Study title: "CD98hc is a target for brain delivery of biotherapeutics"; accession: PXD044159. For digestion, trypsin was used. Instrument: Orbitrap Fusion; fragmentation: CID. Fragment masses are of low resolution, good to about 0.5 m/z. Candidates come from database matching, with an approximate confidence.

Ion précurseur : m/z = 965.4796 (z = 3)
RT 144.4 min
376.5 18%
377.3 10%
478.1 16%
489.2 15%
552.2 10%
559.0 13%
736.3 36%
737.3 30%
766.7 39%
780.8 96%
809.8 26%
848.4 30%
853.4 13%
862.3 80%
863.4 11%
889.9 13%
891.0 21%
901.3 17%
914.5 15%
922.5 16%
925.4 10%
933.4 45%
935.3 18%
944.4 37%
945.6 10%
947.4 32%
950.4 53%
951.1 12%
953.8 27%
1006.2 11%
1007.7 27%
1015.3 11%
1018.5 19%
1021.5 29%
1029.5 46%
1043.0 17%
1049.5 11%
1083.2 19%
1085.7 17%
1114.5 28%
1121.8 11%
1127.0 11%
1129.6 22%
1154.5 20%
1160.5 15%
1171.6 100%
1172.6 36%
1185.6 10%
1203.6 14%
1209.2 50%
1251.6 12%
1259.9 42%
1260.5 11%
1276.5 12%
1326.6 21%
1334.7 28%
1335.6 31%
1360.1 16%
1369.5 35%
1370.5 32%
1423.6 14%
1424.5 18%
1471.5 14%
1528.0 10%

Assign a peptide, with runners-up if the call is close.
(+229.16)-FTPPLEDSC(+57.02)FHYGFNSNYLK(+229.16) 99%

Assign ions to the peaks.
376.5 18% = ?
377.3 10% = ?
478.1 16% = ?
489.2 15% = y2
552.2 10% = ?
559.0 13% = ?
736.3 36% = y10^2
737.3 30% = ?
766.7 39% = ?
780.8 96% = b11^2
809.8 26% = y11^2
848.4 30% = ?
853.4 13% = y5 or b12-H2O^2
862.3 80% = b12^2
863.4 11% = ?
889.9 13% = y12^2
891.0 21% = b13^2
901.3 17% = ?
914.5 15% = b6
922.5 16% = ?
925.4 10% = ?
933.4 45% = y13^2
935.3 18% = ?
944.4 37% = ?
945.6 10% = ?
947.4 32% = ?
950.4 53% = ?
951.1 12% = ?
953.8 27% = ?
1006.2 11% = ?
1007.7 27% = ?
1015.3 11% = ?
1018.5 19% = ?
1021.5 29% = b15^2
1029.5 46% = b7
1043.0 17% = ?
1049.5 11% = ?
1083.2 19% = ?
1085.7 17% = ?
1114.5 28% = y7
1121.8 11% = ?
1127.0 11% = ?
1129.6 22% = ?
1154.5 20% = ?
1160.5 15% = y17^2
1171.6 100% = y8
1172.6 36% = y8 M+1
1185.6 10% = ?
1203.6 14% = b18^2
1209.2 50% = y18^2
1251.6 12% = ?
1259.9 42% = y19^2
1260.5 11% = b19^2
1276.5 12% = b9
1326.6 21% = ?
1334.7 28% = y9
1335.6 31% = ?
1360.1 16% = ?
1369.5 35% = ?
1370.5 32% = ?
1423.6 14% = b10
1424.5 18% = ?
1471.5 14% = ?
1528.0 10% = ?

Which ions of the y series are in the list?
y2, y7, y8, y9, y10, y11, y12, y13, y17, y18 and y19.